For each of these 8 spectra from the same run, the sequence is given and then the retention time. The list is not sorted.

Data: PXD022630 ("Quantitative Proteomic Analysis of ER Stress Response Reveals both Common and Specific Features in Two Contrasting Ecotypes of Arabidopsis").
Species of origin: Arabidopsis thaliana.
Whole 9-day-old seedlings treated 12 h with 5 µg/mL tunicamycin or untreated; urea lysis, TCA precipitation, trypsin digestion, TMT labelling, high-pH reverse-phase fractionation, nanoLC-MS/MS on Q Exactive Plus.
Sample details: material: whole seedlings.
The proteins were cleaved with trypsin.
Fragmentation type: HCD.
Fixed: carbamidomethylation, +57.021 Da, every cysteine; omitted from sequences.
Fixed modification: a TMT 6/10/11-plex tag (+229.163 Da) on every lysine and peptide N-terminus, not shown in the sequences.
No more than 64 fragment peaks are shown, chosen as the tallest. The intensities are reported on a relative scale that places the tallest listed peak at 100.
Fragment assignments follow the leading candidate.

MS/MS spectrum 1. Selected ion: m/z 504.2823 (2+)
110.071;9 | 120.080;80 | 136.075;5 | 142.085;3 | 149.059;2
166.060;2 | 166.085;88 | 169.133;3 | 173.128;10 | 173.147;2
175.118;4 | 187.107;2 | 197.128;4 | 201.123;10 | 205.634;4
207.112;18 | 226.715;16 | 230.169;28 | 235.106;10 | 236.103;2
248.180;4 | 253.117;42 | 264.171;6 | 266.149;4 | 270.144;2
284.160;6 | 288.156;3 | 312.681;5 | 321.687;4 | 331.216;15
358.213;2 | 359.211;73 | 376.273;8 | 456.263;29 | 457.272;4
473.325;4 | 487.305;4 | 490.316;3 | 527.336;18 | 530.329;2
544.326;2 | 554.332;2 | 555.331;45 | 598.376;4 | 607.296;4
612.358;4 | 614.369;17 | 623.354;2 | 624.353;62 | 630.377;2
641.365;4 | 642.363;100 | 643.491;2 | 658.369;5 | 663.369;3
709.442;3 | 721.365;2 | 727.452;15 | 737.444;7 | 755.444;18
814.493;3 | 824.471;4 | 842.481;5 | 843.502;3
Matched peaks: {"166.085": "y1", "253.117": "y2", "359.211": "b1", "456.263": "b2", "555.331": "b3", "642.363": "b4", "755.444": "b5", "842.481": "b6", "235.106": "y2-H2O", "624.353": "b4-H2O", "824.471": "b6-H2O", "331.216": "a1", "527.336": "a3", "614.369": "a4", "727.452": "a5", "814.493": "a6", "169.133": "int PV-CO", "173.128": "int SL-CO", "187.107": "int VS", "197.128": "int PV", "201.123": "int SL", "266.149": "int PVS-H2O", "270.144": "int SLS-H2O", "284.160": "int PVS", "288.156": "int SLS", "120.080": "imm F", "230.169": "cleaved tag", "457.272": "b2 isotope"}
Best candidate: EPVSLSF
Estimated probability: 0.99
Recorded at 35.0 min

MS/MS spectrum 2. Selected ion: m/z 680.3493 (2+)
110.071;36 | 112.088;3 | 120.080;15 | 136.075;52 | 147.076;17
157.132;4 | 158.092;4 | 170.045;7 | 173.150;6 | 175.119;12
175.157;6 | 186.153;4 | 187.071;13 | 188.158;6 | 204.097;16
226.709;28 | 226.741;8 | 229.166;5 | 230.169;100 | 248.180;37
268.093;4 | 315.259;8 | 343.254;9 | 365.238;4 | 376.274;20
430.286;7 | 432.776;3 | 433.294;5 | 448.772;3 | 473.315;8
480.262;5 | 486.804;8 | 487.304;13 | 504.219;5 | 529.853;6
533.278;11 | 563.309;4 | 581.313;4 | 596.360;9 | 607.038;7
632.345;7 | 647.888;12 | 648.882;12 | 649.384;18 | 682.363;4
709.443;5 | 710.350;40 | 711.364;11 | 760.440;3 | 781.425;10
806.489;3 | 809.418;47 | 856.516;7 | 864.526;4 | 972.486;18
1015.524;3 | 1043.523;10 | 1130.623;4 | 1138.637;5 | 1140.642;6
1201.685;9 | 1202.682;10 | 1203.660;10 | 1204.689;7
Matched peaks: {"147.076": "y1", "204.097": "y2", "480.262": "b2", "581.313": "b3", "710.350": "b4", "809.418": "b5", "972.486": "b6", "1043.523": "b7", "187.071": "y2-NH3", "563.309": "b3-H2O", "682.363": "a4", "781.425": "a5", "1015.524": "a7", "136.075": "imm Y", "230.169": "cleaved tag", "711.364": "b4 isotope"}
Best candidate: SYTEVYALGQ
Estimated probability: 0.98
Recorded at 27.9 min

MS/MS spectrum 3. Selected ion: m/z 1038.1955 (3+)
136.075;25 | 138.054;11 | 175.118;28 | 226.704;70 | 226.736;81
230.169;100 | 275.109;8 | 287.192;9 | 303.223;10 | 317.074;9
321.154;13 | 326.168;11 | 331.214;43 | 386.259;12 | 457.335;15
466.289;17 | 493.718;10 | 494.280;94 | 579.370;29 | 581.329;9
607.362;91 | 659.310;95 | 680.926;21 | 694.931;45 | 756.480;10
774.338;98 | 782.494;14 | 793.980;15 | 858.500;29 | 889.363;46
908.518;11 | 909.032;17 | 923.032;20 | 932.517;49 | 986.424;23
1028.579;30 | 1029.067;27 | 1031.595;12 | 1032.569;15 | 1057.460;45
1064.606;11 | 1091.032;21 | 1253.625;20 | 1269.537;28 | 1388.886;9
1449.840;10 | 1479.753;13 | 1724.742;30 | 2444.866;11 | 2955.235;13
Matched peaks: {"175.118": "y1", "659.310": "y5", "774.338": "y6", "889.363": "y7", "986.424": "y8", "493.718": "y8++", "1057.460": "y9", "1269.537": "y11", "1724.742": "y15", "1091.032": "y17++", "1253.625": "y20++", "331.214": "b1", "494.280": "b2", "607.362": "b3", "932.517": "b6", "1031.595": "b7", "694.931": "b8++", "793.980": "b10++", "858.500": "b11++", "1028.579": "b14++", "321.154": "y2-NH3", "303.223": "a1", "466.289": "a2", "579.370": "a3", "326.168": "int PLD", "457.335": "int VK", "782.494": "int PLDVK", "136.075": "imm Y", "230.169": "cleaved tag", "1029.067": "b14++ isotope"}
Best candidate: TYLPLDVKPTEQPDAPN(deam)DTGYYR
Estimated probability: 0.99
Recorded at 32.8 min

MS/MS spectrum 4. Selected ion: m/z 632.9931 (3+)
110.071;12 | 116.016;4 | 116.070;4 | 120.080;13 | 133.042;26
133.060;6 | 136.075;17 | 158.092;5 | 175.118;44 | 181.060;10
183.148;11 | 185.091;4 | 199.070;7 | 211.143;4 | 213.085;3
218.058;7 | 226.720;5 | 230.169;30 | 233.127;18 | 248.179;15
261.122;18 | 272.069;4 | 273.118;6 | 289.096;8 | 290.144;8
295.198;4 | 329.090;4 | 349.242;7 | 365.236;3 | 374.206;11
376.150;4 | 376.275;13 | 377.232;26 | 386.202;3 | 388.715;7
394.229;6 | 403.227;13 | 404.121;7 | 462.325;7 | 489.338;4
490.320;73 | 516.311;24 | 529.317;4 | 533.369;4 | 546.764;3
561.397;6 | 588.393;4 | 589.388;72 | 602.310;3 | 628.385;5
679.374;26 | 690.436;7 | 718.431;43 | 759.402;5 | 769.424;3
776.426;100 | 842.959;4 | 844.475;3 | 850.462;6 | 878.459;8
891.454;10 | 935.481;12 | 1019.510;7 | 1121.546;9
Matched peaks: {"175.118": "y1", "290.144": "y2", "403.227": "y3", "516.311": "y4", "679.374": "y5", "776.426": "y6", "388.715": "y6++", "891.454": "y7", "1019.510": "y9", "377.232": "b1", "490.320": "b2", "589.388": "b3", "718.431": "b4", "878.459": "b5", "935.481": "b6", "1121.546": "b8", "158.092": "y1-NH3", "273.118": "y2-NH3", "386.202": "y3-NH3", "759.402": "y6-NH3", "349.242": "a1", "462.325": "a2", "561.397": "a3", "690.436": "a4", "850.462": "a5", "185.091": "int DP-CO", "213.085": "int DP", "218.058": "int CG", "233.127": "int PY-CO", "261.122": "int PY", "289.096": "int CGA", "374.206": "int PYL", "376.150": "int DPY", "404.121": "int CGAD", "602.310": "int PYLID", "120.080": "imm F", "133.042": "imm C(cam)", "136.075": "imm Y", "230.169": "cleaved tag"}
Best candidate: FLVECGADPYLIDR
Estimated probability: 0.99
Recorded at 37.7 min

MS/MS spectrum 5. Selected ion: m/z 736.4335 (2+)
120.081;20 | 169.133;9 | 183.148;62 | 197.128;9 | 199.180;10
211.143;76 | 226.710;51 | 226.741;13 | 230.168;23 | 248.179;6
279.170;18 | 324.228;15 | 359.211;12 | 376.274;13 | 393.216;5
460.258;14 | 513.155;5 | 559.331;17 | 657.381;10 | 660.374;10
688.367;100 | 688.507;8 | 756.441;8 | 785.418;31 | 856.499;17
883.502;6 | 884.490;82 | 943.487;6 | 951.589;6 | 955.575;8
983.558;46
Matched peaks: {"279.170": "y2", "359.211": "b1", "460.258": "b2", "559.331": "b3", "688.367": "b4", "785.418": "b5", "884.490": "b6", "983.558": "b7", "660.374": "a4", "856.499": "a6", "955.575": "a7", "169.133": "int PV-CO", "183.148": "int PL-CO", "197.128": "int PV", "211.143": "int PL", "324.228": "int PLI", "120.081": "imm F", "230.168": "cleaved tag"}
Best candidate: ETVEPVVPLIF
Estimated probability: 0.99
Recorded at 58.1 min

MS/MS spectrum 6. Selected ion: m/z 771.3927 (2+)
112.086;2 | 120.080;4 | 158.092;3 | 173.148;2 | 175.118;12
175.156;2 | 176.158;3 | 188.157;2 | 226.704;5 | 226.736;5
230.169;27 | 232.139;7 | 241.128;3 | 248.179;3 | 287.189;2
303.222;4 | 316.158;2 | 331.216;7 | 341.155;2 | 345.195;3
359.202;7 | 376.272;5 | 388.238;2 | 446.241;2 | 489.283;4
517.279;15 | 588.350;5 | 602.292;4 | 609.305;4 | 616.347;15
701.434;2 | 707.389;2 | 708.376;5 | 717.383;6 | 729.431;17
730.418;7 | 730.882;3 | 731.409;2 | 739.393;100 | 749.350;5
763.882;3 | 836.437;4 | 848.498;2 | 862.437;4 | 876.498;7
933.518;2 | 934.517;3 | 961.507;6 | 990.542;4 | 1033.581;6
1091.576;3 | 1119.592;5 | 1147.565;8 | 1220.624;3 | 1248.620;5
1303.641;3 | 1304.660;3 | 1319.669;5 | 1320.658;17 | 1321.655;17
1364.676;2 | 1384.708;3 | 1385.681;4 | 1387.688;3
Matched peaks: {"175.118": "y1", "331.216": "b1", "388.238": "b2", "517.279": "b3", "616.347": "b4", "729.431": "b5", "876.498": "b6", "933.518": "b7", "990.542": "b8", "1119.592": "b9", "1220.624": "b10", "158.092": "y1-NH3", "359.202": "y3-CH4SO", "602.292": "y6-CH4SO", "749.350": "y7-CH4SO", "862.437": "y8-CH4SO", "961.507": "y9-CH4SO", "1147.565": "y11-CH4SO", "303.222": "a1", "489.283": "a3", "588.350": "a4", "701.434": "a5", "848.498": "a6", "1091.576": "a9", "739.393": "precursor-CH4SO++", "112.086": "imm R-NH3", "120.080": "imm F", "230.169": "cleaved tag"}
Best candidate: TGEVIFGGETM(ox)R
Estimated probability: 0.99
Recorded at 19.0 min

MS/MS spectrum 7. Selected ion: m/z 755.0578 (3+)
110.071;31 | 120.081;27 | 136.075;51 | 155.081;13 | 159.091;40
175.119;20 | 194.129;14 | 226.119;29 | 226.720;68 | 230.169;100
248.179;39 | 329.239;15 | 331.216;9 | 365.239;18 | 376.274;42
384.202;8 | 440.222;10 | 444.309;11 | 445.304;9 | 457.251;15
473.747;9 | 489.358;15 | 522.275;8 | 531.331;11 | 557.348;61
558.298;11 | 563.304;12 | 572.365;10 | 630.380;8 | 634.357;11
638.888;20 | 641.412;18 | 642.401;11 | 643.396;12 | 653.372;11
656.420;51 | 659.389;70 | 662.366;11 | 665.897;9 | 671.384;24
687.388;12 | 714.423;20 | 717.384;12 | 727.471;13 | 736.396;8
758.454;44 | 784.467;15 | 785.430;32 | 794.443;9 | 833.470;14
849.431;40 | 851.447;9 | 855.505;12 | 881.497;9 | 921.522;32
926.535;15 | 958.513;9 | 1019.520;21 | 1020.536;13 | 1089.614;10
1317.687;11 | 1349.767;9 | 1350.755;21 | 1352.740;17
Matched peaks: {"175.119": "y1", "457.251": "y4", "558.298": "y5", "671.384": "y6", "784.467": "y7", "855.505": "y8", "926.535": "y9", "1089.614": "y10", "1317.687": "y12", "849.431": "b6", "440.222": "y4-NH3", "653.372": "y6-H2O", "717.384": "b5-H2O", "785.430": "b6-CH4SO", "136.075": "imm Y", "230.169": "cleaved tag"}
Best candidate: M(ox)ASVTNPPMYAALLTPQGR
Estimated probability: 0.99
Recorded at 35.3 min

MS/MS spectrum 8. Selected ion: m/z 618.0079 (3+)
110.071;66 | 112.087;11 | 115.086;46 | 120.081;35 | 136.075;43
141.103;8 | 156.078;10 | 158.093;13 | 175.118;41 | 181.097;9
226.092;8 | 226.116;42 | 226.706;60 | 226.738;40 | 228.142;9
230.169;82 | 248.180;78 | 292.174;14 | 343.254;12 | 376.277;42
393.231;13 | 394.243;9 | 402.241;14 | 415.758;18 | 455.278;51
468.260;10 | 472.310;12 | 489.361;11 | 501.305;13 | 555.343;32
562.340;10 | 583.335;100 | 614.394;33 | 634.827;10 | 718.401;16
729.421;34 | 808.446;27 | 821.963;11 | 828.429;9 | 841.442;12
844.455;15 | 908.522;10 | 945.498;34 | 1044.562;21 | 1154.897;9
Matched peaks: {"175.118": "y1", "402.241": "y3", "614.394": "y5", "729.421": "y6", "844.455": "y7", "945.498": "y8", "1044.562": "y9", "455.278": "b2", "583.335": "b3", "808.446": "b5", "158.093": "y1-NH3", "555.343": "a3", "112.087": "imm R-NH3", "230.169": "cleaved tag"}
Best candidate: PQQPQVTDDLVNLR
Estimated probability: 0.99
Recorded at 26.7 min